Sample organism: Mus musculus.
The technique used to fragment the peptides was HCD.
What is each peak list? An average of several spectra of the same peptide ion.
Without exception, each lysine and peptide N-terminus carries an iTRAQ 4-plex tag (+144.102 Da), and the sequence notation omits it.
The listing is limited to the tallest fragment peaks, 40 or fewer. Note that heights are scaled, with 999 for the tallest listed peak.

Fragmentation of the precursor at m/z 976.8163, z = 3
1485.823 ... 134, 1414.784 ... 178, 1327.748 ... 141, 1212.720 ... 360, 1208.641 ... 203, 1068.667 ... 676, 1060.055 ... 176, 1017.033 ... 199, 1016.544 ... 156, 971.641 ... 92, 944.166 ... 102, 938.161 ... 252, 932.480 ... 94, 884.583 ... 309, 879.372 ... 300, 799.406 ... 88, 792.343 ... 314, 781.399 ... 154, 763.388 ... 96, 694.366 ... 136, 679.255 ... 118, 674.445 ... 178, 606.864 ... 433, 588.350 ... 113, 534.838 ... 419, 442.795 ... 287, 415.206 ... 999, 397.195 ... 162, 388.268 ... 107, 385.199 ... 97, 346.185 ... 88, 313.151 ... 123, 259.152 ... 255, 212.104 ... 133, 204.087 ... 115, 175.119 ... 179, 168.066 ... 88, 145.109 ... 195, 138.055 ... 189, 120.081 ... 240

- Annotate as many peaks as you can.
  175.119 = y1, 674.445 = y5, 884.583 = y7, 442.795 = y7^2, 1068.667 = y9, 534.838 = y9^2, 1212.720 = y11, 606.864 = y11^2, 1327.748 = y12, 1414.784 = y13, 1485.823 = y14, 1016.544 = y19^2, 1060.055 = y20^2, 1208.641 = y23^2, 259.152 = b1, 346.185 = b2, 415.206 = b3-H3PO4, 679.255 = b5-H2O, 792.343 = b6-H2O, 799.406 = b7-H3PO4, 879.372 = b7-H2O, 944.166 = p-H3PO4^3, 212.104 = internal-PN, 313.151 = internal-PNT, 120.081 = immonium F, 145.109 = tag ion, 1017.033 = y19^2 isotope

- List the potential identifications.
  1. NSS[+79.9663]PSISPNTSFASDGSPSPLGGIKR: 98%